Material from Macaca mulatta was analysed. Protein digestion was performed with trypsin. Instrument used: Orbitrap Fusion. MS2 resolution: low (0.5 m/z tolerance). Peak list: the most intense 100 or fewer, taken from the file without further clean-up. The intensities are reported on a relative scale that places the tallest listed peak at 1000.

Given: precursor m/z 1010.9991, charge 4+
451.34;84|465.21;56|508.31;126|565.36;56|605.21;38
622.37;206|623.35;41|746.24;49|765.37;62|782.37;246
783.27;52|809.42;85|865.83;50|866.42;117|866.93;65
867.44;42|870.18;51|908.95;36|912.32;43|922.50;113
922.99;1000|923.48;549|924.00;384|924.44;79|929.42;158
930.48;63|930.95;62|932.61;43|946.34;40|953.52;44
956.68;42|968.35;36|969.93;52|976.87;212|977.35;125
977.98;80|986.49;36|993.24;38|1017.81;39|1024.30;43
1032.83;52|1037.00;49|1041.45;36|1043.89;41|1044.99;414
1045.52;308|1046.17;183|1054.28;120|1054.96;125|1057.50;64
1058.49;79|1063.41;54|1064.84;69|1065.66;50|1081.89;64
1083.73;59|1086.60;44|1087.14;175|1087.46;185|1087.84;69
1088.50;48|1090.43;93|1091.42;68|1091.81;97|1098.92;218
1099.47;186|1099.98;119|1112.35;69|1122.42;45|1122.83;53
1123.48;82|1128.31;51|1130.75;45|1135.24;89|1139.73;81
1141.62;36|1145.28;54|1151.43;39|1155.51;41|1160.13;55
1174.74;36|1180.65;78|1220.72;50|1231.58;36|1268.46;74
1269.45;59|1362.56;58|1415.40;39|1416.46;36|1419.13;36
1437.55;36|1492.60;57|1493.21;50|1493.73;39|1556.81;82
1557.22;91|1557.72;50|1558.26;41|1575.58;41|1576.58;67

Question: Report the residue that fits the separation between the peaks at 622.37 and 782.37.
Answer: The observed gap, 160.00, agrees with the residue mass of cysteine (C) with carbamidomethylation, 160.03.

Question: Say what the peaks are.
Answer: 451.34 [y1 +K[+304.2071]], 565.36 [y2 +N], 622.37 [y3 +G], 782.37 [y4 +C[+57.0215]], 929.42 [y5 +F], 1057.50 [y6 +Q], 976.87 [y13^2+], 1098.92 [y15^2+ +PF], 1155.51 [y16^2+ +I], 508.31 [b3^2+ +[+304.2071]-DYK[+304.2071]], 809.42 [b8^2+], 866.42 [b9^2+ +N], 922.99 [b10^2+ +I], 1044.99 [b12^2+ +PF], 1557.22 [b20^2+], 1090.43 [y15-NH3^2+ or y15-H2O^2+], 623.35 [y3 isotope], 783.27 [y4 isotope], 930.48 [y5 isotope]

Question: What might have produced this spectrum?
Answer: [+304.2071]-DYK[+304.2071]PTC[+57.0215]MLNIPFPC[+57.0215]NFDDFQFC[+57.0215]GNK[+304.2071], near certain, 99%